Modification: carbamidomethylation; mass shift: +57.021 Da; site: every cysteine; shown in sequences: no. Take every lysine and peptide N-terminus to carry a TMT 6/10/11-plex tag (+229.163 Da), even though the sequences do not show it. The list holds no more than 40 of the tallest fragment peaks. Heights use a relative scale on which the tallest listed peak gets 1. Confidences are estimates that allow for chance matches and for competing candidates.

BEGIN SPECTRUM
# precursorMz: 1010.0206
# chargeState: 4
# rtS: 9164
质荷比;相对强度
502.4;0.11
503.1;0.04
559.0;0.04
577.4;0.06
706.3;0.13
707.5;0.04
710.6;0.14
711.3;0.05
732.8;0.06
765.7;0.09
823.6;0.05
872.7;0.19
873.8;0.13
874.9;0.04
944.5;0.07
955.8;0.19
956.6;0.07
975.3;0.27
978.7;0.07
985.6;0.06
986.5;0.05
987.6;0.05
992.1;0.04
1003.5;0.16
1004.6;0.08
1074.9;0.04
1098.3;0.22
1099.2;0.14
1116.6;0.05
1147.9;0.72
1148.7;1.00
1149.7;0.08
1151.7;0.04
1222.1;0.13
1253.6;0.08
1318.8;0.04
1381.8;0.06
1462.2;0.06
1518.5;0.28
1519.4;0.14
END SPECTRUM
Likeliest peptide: GQYRPSDLLCPETYVWVPIEQCLPSLENSK
Conf.: 0.90
Could also be: none found
Modified residues: only the fixed ones; Elemental formula: C175[13C]8H284N42[15N]2O54S2; Monoisotopic mass: 4036.0480 Da; Mass error: +1.3 ppm; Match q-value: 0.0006; Measured neutral mass: 4036.053 Da; Order not shown by the fragments: G1-C10, P11-E12, T13-Y14, V15-W16, P18-C22, P24-L26, N28-K30
Labelled peaks: 1147.9 b17^2, 1098.3 b16^2, 955.8 b14^2, 872.7 y13^2, 1003.5 y7, 710.6 b10^2, 706.3 y4, 502.4 y7^2, 1004.6 y7+i, 577.4 y3, 985.6 y7-H2O, 1116.6 y8, 823.6 b12^2, 707.5 y4+i, 559.0 y8^2

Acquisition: Source organism: Homo sapiens. Recorded for this sample: fraction: 18. The sample was digested using trypsin. Setup: Orbitrap Fusion Lumos, CID. MS2 resolution: low (0.5 m/z tolerance).